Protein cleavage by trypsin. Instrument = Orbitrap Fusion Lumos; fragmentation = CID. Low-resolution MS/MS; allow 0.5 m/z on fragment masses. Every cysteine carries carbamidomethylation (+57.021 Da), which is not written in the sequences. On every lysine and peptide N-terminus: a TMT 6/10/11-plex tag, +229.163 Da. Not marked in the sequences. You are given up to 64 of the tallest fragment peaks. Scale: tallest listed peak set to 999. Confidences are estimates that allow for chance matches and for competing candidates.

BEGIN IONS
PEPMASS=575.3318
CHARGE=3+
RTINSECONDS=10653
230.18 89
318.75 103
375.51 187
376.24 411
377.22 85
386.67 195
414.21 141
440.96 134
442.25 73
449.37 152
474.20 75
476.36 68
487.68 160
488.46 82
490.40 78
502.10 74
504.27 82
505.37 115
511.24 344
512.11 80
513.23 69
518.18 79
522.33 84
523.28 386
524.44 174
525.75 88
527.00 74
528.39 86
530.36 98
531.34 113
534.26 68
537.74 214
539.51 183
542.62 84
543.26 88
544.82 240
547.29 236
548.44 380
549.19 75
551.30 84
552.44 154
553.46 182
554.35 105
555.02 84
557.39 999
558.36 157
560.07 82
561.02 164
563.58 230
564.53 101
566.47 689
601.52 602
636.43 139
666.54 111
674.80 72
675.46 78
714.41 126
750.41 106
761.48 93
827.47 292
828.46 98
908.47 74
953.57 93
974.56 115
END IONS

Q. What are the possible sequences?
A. LQDQIFNLM[+15.9949]K
How sure: 0.99

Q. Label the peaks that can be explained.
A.
- y1, 376.24
- y2, 523.28
- y3, 636.43
- y3^2, 318.75
- y4, 750.41
- y5^2, 449.37
- b4, 714.41
- b5, 827.47
- b5^2, 414.21
- b6, 974.56
- b6^2, 487.68
- b7^2, 544.82
- b8^2, 601.52
- b9^2, 674.80
- y1 13C, 377.22
- y2 13C, 524.44
- b5 13C, 828.46

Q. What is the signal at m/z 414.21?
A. Peak at m/z 414.21, assigned b5^2: the first 5 residues (LQDQI), charge 2+.

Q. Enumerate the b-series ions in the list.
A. b4, b5, b6, b7, b8 and b9.

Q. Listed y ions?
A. y1, y2, y3, y4 and y5.

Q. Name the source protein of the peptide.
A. Regulator of G-protein signaling 10 (Rgs10, Q9CQE5), residues 130 to 139.